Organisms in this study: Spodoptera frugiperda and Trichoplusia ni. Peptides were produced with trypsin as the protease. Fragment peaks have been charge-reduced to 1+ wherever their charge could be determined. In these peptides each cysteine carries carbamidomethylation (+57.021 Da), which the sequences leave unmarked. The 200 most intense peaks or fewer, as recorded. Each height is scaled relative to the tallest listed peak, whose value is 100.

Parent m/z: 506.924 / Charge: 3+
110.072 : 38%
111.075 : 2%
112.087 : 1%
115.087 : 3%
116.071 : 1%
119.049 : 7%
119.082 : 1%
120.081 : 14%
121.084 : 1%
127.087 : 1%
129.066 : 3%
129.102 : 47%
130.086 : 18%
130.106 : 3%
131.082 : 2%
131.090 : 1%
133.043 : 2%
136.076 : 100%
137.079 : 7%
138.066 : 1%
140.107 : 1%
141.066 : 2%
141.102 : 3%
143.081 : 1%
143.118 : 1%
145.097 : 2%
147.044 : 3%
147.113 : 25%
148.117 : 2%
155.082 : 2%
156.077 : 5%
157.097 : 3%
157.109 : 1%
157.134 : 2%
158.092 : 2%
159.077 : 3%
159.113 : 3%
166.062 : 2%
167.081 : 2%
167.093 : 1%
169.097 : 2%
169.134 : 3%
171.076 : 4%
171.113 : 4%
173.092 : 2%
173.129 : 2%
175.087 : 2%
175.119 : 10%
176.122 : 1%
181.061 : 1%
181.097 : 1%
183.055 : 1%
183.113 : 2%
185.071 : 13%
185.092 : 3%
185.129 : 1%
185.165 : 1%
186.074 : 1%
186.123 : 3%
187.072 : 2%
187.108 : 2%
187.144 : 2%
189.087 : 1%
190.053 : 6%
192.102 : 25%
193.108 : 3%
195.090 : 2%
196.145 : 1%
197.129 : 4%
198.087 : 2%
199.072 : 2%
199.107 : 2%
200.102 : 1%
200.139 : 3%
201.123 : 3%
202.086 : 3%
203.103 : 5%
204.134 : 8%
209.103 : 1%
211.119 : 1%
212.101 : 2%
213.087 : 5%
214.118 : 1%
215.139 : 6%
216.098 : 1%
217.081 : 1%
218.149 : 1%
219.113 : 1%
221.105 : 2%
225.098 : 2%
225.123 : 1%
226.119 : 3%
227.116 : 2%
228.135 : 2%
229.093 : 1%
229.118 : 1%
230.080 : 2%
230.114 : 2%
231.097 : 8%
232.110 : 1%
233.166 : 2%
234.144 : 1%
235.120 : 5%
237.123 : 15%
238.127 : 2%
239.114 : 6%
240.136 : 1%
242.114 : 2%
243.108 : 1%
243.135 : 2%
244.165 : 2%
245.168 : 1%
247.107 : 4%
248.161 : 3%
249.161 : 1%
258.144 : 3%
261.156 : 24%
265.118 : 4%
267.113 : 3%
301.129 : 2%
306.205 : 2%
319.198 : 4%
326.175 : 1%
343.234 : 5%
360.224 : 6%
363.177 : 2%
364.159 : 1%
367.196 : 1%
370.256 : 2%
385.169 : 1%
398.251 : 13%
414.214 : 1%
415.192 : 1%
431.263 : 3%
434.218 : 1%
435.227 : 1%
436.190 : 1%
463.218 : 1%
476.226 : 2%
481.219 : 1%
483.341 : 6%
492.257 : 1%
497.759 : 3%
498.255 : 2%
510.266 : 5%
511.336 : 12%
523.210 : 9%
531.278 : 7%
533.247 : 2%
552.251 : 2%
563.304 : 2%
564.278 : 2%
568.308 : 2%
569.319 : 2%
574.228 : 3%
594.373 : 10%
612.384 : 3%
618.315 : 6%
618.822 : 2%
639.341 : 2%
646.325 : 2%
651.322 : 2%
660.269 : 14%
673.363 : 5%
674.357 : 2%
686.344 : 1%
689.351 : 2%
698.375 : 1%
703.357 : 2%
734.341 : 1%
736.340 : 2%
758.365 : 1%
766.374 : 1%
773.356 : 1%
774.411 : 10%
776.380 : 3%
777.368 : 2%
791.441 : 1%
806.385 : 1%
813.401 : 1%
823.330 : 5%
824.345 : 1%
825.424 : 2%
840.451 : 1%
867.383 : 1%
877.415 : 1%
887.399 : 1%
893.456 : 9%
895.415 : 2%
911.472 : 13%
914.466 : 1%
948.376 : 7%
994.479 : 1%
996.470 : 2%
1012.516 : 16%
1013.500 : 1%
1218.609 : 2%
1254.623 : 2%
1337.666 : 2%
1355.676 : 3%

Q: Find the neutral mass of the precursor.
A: Computed: 1517.750 Da. Method: (m/z − 1.00728) × 3.

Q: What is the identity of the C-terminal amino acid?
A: Residue: lysine (K).

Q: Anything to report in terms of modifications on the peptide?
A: No, none to report.

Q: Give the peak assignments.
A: 110.072: Imm-H; 111.075: Imm-H iso1; 129.102: y1-18; 130.086: y1-17; 130.106: y1-18 iso1; 131.082: y3(2+); 131.090: y1-17 iso1; 136.076: Imm-Y; 137.079: Imm-Y iso1; 143.118: internal AV-28; 147.113: y1; 148.117: y1 iso1; 157.097: internal VG; 171.113: internal AV; 186.123: y2-18; 187.108: y2-17; 187.144: internal LT-28; 197.129: internal LT-18; 198.087: internal TN-18; 200.102: internal QA; 203.103: internal TE-28; 204.134: y2; 211.119: internal TH-28; 213.087: internal TE-18; 214.118: internal VGG; 215.139: internal LT; 216.098: internal TN; 221.105: internal TH-18; 225.123: internal EL-18; 228.135: internal AVG; 231.097: internal TE; 237.123: a2; 238.127: a2 iso1; 239.114: internal TH; 243.108: internal NQ; 243.135: internal EL; 247.107: b2-18; 261.156: y3; 265.118: b2; 360.224: y4; 415.192: internal TNQA; 431.263: y5; 481.219: internal HTNQ; 497.759: y10-18(2+); 563.304: y11(2+); 673.363: y7; 774.411: y8; 893.456: y9-18; 911.472: y9; 1012.516: y10

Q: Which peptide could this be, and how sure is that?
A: YTELTHTNQAVGGK
Match probability: 99%

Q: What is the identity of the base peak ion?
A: m/z: 136.076 | Ion: Imm-Y | Description: the immonium ion of tyrosine

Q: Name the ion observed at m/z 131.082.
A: The peak at m/z 131.082 is assigned to y3(2+), which represents the last 3 residues (GGK), charge 2+.

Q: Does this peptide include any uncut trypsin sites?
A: Missed sites: 0.